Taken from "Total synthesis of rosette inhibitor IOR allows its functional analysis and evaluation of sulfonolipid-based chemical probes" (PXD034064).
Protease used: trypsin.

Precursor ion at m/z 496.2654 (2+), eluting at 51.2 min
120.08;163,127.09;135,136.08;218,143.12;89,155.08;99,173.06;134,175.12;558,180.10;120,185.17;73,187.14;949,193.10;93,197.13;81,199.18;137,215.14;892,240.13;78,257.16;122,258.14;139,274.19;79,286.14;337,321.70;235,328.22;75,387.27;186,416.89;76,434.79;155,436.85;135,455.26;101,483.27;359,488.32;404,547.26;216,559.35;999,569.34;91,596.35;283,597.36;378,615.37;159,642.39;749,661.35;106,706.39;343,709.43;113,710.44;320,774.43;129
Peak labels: y1 at 175.12, y2 at 274.19, y3 at 387.27, y4 at 488.32, y5 at 559.35, y6 at 706.39, b2 at 173.06, b3 at 286.14, y2-NH3 at 257.16, y6-CH4SO at 642.39, a3 at 258.14
Leading candidate: DGLM(+15.99)ATLVR (0.99)
Formula: C41H74N12O14S; Bond coverage: 7 of 8; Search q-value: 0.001; From protein: Dynein heavy chain 6 (PTSG_11867, F2U1T2); Protein positions: 1832-1840; Taxon: Salpingoeca rosetta; Measured neutral mass: 990.516 Da; Order not shown by the fragments: D1-G2